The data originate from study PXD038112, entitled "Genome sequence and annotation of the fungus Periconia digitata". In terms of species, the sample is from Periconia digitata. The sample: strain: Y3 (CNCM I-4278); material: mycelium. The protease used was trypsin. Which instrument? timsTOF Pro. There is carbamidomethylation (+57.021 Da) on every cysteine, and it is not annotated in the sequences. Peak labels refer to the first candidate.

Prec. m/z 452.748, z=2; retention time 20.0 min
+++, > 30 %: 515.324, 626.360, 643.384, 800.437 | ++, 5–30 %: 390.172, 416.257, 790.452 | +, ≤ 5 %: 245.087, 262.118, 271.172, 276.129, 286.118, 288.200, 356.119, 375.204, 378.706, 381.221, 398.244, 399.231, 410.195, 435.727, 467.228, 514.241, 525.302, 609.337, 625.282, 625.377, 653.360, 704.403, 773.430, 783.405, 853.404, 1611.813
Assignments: b2-NH3 at 245.087, b2 at 262.118, y2-NH3 at 271.172, internal FQ at 276.129, y2 at 288.200, b3 at 390.172, y3-H2O at 398.244, y3-NH3 at 399.231, y3 at 416.257, y4 at 515.324, y5-NH3 at 626.360, y5 at 643.384, y6-NH3 at 773.430, y6 at 790.452
ID: NFQVQLR - 0.99
PTMs: none; Molecular formula: C40H65N13O11; Matched intensity: 67%; Bonds covered: 5 of 6; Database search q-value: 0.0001; Protein match: Large ribosomal subunit protein uL4 C-terminal domain-containing protein (PDIGIT_LOCUS6252, A0A9W4XLS6); Protein's organism: Periconia digitata; Neutral mass: 903.481 Da; Residues whose order the peaks leave open: L6-R7